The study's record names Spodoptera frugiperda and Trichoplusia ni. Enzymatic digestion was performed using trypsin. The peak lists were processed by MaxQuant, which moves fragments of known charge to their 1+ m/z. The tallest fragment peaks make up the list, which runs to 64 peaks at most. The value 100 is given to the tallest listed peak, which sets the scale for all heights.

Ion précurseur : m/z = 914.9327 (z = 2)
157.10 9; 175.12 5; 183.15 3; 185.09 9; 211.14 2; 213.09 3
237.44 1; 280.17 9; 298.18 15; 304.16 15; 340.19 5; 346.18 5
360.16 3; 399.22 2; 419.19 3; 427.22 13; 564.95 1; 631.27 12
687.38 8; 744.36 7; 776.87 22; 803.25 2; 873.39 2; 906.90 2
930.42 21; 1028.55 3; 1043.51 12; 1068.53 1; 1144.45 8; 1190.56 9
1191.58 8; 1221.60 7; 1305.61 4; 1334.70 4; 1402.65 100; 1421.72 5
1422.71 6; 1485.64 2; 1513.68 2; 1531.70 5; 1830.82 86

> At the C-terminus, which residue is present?
R (arginine).

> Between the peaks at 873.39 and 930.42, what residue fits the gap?
The spacing of 57.03 matches glycine (G), whose residue mass is 57.02.

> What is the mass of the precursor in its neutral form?
Using (m/z − 1.00728) × 2, the mass is 1827.851 Da.

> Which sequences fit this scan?
SPLEPDFLGELPDDER
Confidence in the match: 99%
Not ruled out: none

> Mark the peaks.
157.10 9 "a2"; 175.12 5 "y1"; 183.15 3 "int PL-CO"; 185.09 9 "b2"; 211.14 2 "int PL"; 213.09 3 "int PD"
237.44 1 "unassigned"; 280.17 9 "b3-H2O"; 298.18 15 "b3"; 304.16 15 "y2"; 340.19 5 "int PLE"; 346.18 5 "unassigned"
360.16 3 "int PDF"; 399.22 2 "a4"; 419.19 3 "y3"; 427.22 13 "b4"; 564.95 1 "unassigned"; 631.27 12 "y5"
687.38 8 "unassigned"; 744.36 7 "y6"; 776.87 22 "unassigned"; 803.25 2 "unassigned"; 873.39 2 "y7"; 906.90 2 "unassigned"
930.42 21 "y8"; 1028.55 3 "unassigned"; 1043.51 12 "y9"; 1068.53 1 "unassigned"; 1144.45 8 "unassigned"; 1190.56 9 "unassigned"
1191.58 8 "unassigned"; 1221.60 7 "unassigned"; 1305.61 4 "unassigned"; 1334.70 4 "unassigned"; 1402.65 100 "y12"; 1421.72 5 "unassigned"
1422.71 6 "unassigned"; 1485.64 2 "unassigned"; 1513.68 2 "y13-H2O"; 1531.70 5 "y13"; 1830.82 86 "unassigned"